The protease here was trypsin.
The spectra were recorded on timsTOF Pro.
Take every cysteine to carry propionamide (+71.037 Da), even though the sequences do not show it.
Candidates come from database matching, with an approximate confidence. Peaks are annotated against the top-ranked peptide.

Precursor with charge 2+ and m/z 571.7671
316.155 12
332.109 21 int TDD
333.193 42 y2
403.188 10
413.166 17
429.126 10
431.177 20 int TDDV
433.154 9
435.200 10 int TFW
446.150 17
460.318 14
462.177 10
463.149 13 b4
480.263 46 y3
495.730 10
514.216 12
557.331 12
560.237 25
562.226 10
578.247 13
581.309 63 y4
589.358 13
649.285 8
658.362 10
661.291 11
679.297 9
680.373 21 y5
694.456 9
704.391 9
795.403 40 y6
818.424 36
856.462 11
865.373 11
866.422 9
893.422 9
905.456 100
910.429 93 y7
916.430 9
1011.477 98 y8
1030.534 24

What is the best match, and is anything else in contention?
1) MTDDVTFWK (confidence 0.99)

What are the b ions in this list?
b4.